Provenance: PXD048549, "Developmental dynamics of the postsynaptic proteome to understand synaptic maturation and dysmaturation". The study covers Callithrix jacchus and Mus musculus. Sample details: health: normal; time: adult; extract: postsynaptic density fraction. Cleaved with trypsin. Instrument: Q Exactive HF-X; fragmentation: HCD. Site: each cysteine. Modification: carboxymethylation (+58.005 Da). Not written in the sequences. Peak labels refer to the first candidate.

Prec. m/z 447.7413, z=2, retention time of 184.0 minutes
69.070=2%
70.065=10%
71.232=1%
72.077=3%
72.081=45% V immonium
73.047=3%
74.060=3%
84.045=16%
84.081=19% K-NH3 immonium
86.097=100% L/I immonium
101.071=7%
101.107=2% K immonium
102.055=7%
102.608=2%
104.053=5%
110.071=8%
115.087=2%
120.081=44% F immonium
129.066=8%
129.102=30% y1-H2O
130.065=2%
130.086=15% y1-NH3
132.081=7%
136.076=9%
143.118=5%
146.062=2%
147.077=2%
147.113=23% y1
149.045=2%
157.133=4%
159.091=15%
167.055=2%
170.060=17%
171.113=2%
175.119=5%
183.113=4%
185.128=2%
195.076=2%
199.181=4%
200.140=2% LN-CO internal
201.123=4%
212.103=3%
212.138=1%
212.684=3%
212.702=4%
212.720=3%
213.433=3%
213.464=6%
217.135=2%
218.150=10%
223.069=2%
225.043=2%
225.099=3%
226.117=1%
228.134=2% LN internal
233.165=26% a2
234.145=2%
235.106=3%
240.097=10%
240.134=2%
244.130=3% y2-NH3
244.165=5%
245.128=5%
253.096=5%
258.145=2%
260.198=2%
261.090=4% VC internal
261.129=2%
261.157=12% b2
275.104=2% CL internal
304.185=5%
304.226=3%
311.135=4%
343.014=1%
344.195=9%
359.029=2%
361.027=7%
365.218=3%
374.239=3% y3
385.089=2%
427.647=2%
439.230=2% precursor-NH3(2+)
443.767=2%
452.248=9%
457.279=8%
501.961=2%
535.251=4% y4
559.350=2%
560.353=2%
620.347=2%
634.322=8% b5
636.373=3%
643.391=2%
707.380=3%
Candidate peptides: {"FIVCLNK": "strong"}
Precursor mass error: -0.0 ppm
Bond coverage: 5 of 6
Neutral mass: 893.468 Da
Residues the ladder does not order: F1-I2